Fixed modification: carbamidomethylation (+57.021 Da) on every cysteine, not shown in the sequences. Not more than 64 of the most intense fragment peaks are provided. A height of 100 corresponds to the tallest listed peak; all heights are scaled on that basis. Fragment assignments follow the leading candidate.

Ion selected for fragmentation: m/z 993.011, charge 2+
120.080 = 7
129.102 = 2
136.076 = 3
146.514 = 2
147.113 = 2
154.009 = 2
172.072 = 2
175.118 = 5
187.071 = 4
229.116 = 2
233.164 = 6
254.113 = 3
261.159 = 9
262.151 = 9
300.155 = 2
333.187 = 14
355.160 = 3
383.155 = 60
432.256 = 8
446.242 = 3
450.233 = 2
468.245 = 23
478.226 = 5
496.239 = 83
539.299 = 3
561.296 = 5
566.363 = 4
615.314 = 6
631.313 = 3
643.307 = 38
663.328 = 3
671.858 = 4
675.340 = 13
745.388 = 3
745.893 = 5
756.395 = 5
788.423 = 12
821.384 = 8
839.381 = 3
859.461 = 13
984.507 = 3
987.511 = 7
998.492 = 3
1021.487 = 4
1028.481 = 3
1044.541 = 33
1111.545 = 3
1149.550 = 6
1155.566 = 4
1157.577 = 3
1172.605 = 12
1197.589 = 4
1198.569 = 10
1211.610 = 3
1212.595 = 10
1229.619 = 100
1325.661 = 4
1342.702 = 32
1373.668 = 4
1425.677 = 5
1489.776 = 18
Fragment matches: y1 (175.118); y2 (262.151); y3 (333.187); y4 (432.256); y5 (561.296); y6 (675.340); y7 (788.423); y8 (859.461); y9 (987.511); y10 (1044.541); y11 (1172.605); y12 (1229.619); y12++ (615.314); y13 (1342.702); y13++ (671.858); y14 (1489.776); y14++ (745.388); b3 (254.113); b4 (383.155); b5 (496.239); b6 (643.307); b7 (756.395); b10 (998.492); b12 (1197.589); y11-NH3 (1155.566); y12-H2O (1211.610); y12-NH3 (1212.595); b5-H2O (478.226); a4 (355.160); a5 (468.245); int. GE (187.071); int. EV (229.116); int. IF-CO (233.164); int. IF (261.159); int. GEI (300.155); int. FIGQ (446.242); immonium F (120.080); y14++ isotope (745.893)
Suggested sequence: VN(-nh3)GEIFIGQGQALNEVASR
Probability: 0.70
Runners-up: none

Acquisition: Proteins were cut into peptides with trypsin. Note that the data were acquired on LTQ Orbitrap with HCD fragmentation.